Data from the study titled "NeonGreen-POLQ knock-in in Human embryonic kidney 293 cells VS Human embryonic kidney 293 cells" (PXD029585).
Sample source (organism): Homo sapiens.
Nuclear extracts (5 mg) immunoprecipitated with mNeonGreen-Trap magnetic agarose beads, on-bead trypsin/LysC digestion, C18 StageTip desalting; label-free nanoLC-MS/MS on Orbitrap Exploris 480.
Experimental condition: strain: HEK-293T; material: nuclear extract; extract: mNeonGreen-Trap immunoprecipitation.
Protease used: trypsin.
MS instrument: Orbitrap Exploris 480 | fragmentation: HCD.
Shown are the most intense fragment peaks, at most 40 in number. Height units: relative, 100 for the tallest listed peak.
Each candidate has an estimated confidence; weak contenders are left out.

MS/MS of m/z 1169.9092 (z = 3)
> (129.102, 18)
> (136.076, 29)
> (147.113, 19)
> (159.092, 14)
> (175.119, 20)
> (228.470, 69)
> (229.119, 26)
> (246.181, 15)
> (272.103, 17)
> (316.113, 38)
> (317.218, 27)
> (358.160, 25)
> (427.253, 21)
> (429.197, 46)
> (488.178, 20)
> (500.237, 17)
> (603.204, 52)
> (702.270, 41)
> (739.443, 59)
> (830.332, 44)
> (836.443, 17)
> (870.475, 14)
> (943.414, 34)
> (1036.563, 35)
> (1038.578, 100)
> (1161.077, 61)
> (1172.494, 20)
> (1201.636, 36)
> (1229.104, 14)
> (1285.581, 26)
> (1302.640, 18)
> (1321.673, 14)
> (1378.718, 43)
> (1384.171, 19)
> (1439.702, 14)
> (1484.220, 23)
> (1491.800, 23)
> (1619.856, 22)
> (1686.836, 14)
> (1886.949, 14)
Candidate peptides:
1. LDEALAQYFGNGTELAQQEDIYPAMPEPIRK 0.90
Precursor mass error: +0.9 ppm; Explained intensity: 39%; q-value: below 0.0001; Observed mass: 3506.706 Da
Assigned peaks: 129.10 is y1-H2O, 136.08 is immonium Y, 147.11 is y1, 229.12 is b2, 316.11 is int. DEA, 358.16 is b3, 429.20 is b4, 739.44 is y6, 1038.58 is y9, 1201.64 is y10, 1229.10 is y22++, 1302.64 is y23++, 1384.17 is y24++, 1686.84 is y14